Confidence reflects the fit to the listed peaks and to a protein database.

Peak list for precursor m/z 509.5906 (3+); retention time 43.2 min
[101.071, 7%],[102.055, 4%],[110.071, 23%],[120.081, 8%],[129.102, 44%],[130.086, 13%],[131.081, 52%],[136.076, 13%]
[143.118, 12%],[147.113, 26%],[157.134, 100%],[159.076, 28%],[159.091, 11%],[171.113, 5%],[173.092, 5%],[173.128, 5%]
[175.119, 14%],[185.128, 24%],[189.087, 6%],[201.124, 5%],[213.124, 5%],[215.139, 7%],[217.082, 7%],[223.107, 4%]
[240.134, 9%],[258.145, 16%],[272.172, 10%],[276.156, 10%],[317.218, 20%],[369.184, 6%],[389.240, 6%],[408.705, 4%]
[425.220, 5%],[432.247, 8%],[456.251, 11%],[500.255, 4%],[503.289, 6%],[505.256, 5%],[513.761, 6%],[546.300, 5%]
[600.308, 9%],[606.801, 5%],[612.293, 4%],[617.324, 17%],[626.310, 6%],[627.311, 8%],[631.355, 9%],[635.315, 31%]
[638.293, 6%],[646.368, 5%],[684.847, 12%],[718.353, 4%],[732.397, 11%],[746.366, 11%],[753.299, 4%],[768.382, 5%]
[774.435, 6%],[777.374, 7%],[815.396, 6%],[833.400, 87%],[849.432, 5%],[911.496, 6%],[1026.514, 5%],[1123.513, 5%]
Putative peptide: SAVGWDHQEKLEK
Estimated confidence: 99%
Formula: C67H103N19O22; Explained intensity: 42%; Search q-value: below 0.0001; From protein: SH3 domain-containing protein (DPMN_053026, A0A9D4CMY5); Position in protein: 210-222; Observed mass: 1525.750 Da; Residues the ladder does not order: S1-A2, E9-K10
Identified fragments: 147.113 [y1]; 276.156 [y2]; 389.240 [y3]; 646.368 [y5]; 774.435 [y6]; 911.496 [y7]; 456.251 [y7²⁺]; 1026.514 [y8]; 513.761 [y8²⁺]; 606.801 [y9²⁺]; 635.315 [y10²⁺]; 684.847 [y11²⁺]; 159.076 [b2]; 258.145 [b3]; 626.310 [b11²⁺]; 129.102 [y1-H2O]; 130.086 [y1-NH3]; 505.256 [y8-NH3²⁺]; 240.134 [b3-H2O]; 131.081 [a2]; 101.071 [immonium Q]; 102.055 [immonium E]; 110.071 [immonium H]; 159.091 [immonium W]

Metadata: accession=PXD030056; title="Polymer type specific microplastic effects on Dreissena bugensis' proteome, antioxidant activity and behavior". This sample is of Dreissena rostriformis bugensis origin. Experimental condition: material: digestive gland. Enzymatic digestion was performed using trypsin. The measurements were made on Q Exactive HF-X.